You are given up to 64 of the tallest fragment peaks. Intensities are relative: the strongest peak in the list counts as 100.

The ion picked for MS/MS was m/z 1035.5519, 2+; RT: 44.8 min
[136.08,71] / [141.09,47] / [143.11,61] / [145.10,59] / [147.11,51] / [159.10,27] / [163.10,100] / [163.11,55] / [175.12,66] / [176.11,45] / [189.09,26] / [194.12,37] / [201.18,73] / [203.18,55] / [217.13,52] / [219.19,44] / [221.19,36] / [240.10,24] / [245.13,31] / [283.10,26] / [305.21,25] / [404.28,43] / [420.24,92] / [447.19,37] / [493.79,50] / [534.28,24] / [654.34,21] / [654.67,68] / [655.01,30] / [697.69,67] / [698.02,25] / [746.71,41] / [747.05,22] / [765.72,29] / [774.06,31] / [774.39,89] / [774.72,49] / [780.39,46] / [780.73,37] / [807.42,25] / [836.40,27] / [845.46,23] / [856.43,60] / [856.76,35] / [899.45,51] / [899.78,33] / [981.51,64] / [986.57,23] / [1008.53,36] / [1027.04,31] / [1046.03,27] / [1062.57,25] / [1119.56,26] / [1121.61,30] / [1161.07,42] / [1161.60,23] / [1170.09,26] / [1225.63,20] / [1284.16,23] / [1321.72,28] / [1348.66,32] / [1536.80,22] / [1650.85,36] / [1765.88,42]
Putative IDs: {"[+304.2054]-DNSQSILYLQMNALR": 0.99}
Molecular formula: C82[13C]7H148N25[15N]O28S
Calculated monoisotopic mass: 2069.0882 Da
Matched intensity: 23%
Bonds covered: 8 of 14
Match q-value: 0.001
Order not shown by the fragments: S3-Q4, L9-L14
Matched peaks: {"y1": 175.12, "y7": 845.46, "y8": 1008.53, "y9": 1121.61, "y11": 1321.72, "y13": 1536.80, "y14": 1650.85, "b1": 420.24, "b2": 534.28, "b5": 836.40, "b7": 1062.57, "b8": 1225.63, "b13-NH3": 1765.88, "parent-NH3++": 1027.04, "immonium Y": 136.08, "intact tag": 305.21}

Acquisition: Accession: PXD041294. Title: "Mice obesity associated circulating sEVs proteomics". The study asks how obesity changes the protein cargo of circulating small extracellular vesicles (sEVs) and how this affects breast cancer. Plasma sEVs from C57BL/6 mice fed a high fat diet or a matched control diet (4 female and 4 male each) were profiled by iTRAQ 8-plex quantitative proteomics, with all groups pooled into one labelled mixture. Protease for the digest: trypsin. Instrument | Q Exactive.